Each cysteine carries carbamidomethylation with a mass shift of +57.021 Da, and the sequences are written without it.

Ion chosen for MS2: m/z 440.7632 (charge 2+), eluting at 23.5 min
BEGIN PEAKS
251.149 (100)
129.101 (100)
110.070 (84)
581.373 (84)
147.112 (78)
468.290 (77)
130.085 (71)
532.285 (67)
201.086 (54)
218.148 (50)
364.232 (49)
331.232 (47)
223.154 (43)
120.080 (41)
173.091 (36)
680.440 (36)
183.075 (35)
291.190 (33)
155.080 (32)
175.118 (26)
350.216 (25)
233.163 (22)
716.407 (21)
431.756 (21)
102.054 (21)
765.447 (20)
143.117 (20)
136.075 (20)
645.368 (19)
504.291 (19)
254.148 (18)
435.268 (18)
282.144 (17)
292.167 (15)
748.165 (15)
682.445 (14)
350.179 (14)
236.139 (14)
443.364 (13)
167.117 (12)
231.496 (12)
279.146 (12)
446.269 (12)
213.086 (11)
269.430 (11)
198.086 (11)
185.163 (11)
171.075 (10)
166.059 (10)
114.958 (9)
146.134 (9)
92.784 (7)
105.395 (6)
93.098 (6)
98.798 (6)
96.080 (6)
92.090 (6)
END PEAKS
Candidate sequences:
#1 EAVLHLAK	0.99
Mods: none
Matched intensity: 72%
Cleavages seen: 6 of 7
Observed mass: 879.512 Da
Identified fragments: [(102.054, "a1+"), (110.070, "Imm-H"), (129.101, "y1-H2O+"), (130.085, "y1-NH3+"), (147.112, "y1+"), (173.091, "a2+"), (183.075, "b2-H2O+"), (201.086, "b2+"), (218.148, "y2+"), (223.154, "LH-CO internal"), (251.149, "LH internal"), (282.144, "b3-H2O+"), (291.190, "y5++"), (331.232, "y3+"), (350.216, "VLH internal"), (364.232, "LHL internal"), (431.756, "parent-H2O++"), (435.268, "LHLA internal"), (468.290, "y4+"), (532.285, "b5-H2O+"), (581.373, "y5+"), (645.368, "b6-H2O+"), (680.440, "y6+"), (716.407, "b7-H2O+")]

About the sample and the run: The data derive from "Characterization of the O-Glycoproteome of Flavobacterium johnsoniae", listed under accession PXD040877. The sample derives from Flavobacterium johnsoniae UW101. Recorded for this sample: strain: UW101; material: soluble fraction; extract: SDS-PAGE gel bands, trypsin digest. Proteins were cut into peptides with trypsin. Spectra were acquired on Orbitrap Fusion Lumos.